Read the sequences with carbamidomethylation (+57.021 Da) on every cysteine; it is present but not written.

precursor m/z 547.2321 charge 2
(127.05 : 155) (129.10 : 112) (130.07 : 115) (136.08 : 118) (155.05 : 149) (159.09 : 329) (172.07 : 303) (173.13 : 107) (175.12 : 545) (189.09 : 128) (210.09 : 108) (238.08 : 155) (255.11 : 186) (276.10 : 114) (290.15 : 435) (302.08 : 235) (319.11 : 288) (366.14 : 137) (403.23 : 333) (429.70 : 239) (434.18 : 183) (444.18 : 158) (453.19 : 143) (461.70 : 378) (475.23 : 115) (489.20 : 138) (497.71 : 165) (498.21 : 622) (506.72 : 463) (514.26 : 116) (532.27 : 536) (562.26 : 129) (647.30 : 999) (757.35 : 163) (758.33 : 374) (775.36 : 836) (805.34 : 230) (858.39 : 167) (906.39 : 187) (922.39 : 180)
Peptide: GNM[+15.9949]QDEIDR
P(correct): 99%
Modifications: oxidation on M3
Elemental formula: C41H68N14O19S
Bond coverage: 7 of 8
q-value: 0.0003
Observed mass: 1092.450 Da
Residues the ladder does not order: G1-N2
Fragment annotation:
(127.05 : 155)(?) (129.10 : 112)(?) (130.07 : 115)(?) (136.08 : 118)(?) (155.05 : 149)(b2-NH3) (159.09 : 329)(?) (172.07 : 303)(b2) (173.13 : 107)(?) (175.12 : 545)(y1) (189.09 : 128)(?) (210.09 : 108)(?) (238.08 : 155)(?) (255.11 : 186)(b3-CH4SO) (276.10 : 114)(int M[+15.9949]Q) (290.15 : 435)(y2) (302.08 : 235)(b3-NH3) (319.11 : 288)(b3) (366.14 : 137)(?) (403.23 : 333)(y3) (429.70 : 239)(y7-CH4SO++) (434.18 : 183)(?) (444.18 : 158)(?) (453.19 : 143)(y7-NH3++) (461.70 : 378)(y7++) (475.23 : 115)(?) (489.20 : 138)(?) (497.71 : 165)(?) (498.21 : 622)(?) (506.72 : 463)(?) (514.26 : 116)(y4-H2O) (532.27 : 536)(y4) (562.26 : 129)(?) (647.30 : 999)(y5) (757.35 : 163)(y6-H2O) (758.33 : 374)(y6-NH3) (775.36 : 836)(y6) (805.34 : 230)(?) (858.39 : 167)(y7-CH4SO) (906.39 : 187)(?) (922.39 : 180)(y7)

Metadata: Enzymatic digestion was performed using trypsin. Acquisition: HCD on Orbitrap Exploris 480.